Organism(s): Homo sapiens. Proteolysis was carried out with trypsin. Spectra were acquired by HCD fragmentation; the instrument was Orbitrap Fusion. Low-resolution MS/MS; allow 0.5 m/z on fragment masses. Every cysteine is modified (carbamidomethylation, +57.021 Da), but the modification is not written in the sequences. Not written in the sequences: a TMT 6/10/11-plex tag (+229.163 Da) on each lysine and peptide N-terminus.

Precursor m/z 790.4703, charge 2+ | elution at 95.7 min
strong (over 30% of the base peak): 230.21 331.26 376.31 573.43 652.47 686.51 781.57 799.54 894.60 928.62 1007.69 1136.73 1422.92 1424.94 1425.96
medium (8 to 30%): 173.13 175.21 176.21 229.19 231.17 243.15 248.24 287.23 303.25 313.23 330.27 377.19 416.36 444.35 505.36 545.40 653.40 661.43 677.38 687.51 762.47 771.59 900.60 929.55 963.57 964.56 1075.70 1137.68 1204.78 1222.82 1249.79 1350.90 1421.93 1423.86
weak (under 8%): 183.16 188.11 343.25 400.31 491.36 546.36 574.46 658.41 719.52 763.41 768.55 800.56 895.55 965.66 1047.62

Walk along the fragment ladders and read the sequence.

The precursor at m/z 790.4703, charge 2+, has a neutral mass of 1578.926 Da.

From the C-terminus, the y series, with water plus one proton (19.018) as its origin:
y1 376.31: +357.29 = K(+229.16)
y2 505.36: +129.05 = E
y3 652.47: +147.11 = F
y5 894.60: +242.13 = a gap that fits E + L/I, or N + Q (order open)
y6 1007.69: +113.09 = L/I
y7 1136.73: +129.04 = E
y8 1249.79: +113.06 = L/I
Interval from the last y ion to the full peptide (MH+): 330.14 = T with the terminal +229.16

b series, N-terminal residue first, counted from a proton (1.007):
b1 331.26: +330.25 = T with the terminal +229.16
b2 444.35: +113.09 = L/I
b3 573.43: +129.08 = E
b4 686.51: +113.08 = L/I
b5 799.54: +113.03 = L/I
b6 928.62: +129.08 = E
b7 1075.70: +147.08 = F
b8 1204.78: +129.08 = E
Final b -> MH+ less water: 357.14 = K(+229.16)

Matched peptide: TIELIEFEK. Calculated mass: 1578.927 Da. Caveat: nothing in these steps tells L from I.

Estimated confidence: 0.99
Identified fragments: b3 = 573.43; b4 = 686.51; y1 = 376.31; b5 = 799.54; b1 = 331.26; y3 = 652.47; b6 = 928.62; y7 = 1136.73; y5 = 894.60; y6 = 1007.69; y2 = 505.36; b2 = 444.35; y8 = 1249.79; b8 = 1204.78; a1 = 303.25; b7 = 1075.70; a2 = 416.36; y1 M+1 = 377.19; a3 = 545.40; b6 M+1 = 929.55; y7 M+1 = 1137.68; a6 = 900.60; y3 M+1 = 653.40; a5 = 771.59; b4 M+1 = 687.51; a4 = 658.41; b3 M+1 = 574.46; a7 = 1047.62; b5 M+1 = 800.56; y5 M+1 = 895.55